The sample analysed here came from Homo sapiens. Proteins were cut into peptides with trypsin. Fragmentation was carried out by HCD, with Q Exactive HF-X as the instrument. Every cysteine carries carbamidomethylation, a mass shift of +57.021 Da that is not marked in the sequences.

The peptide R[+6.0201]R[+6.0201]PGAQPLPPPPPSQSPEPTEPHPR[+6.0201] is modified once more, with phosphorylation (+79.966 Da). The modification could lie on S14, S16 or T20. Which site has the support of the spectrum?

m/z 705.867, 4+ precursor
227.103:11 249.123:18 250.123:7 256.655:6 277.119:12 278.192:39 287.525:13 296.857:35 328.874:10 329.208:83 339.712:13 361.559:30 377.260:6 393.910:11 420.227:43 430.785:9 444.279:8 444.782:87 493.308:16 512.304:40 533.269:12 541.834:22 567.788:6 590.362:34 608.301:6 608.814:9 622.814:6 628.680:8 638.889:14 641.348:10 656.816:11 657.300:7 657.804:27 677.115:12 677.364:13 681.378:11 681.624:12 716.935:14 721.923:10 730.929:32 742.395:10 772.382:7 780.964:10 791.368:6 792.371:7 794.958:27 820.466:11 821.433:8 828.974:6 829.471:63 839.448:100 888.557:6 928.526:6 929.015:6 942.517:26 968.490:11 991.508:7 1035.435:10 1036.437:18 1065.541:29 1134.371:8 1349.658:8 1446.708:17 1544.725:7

The ions b14^2 at 730.929 and b15^2 at 794.958 fit S16 and not S14. The ions y7^2 at 420.227, y7 at 839.448 and y9 at 1065.541 fit S16 and not T20. The modification resides on S16; written in full, R[+6.0201]R[+6.0201]PGAQPLPPPPPSQS[+79.9663]PEPTEPHPR[+6.0201].

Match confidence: confident, 99%
Marked peaks: 278.192 [y2], 512.304 [y4], 256.655 [y4^2], 641.348 [y5], 742.395 [y6], 839.448 [y7], 420.227 [y7^2], 968.490 [y8], 1065.541 [y9], 533.269 [y9^2], 339.712 [b6^2], 888.557 [b8], 444.782 [b8^2], 296.857 [b8^3], 493.308 [b9^2], 329.208 [b9^3], 541.834 [b10^2], 361.559 [b10^3], 590.362 [b11^2], 393.910 [b11^3], 638.889 [b12^2], 730.929 [b14^2], 794.958 [b15^2], 991.508 [b18^2], 821.433 [y7-H2O], 567.788 [y10-H3PO4^2], 1349.658 [y12-H3PO4], 1446.708 [y13-H3PO4], 772.382 [y14-H3PO4^2], 721.923 [b14-H2O^2], 829.471 [b16-H3PO4^2], 942.517 [b18-H3PO4^2], 681.378 [parent-H3PO4^4], 227.103 [int PE], 681.624 [parent-H3PO4^4 isotope]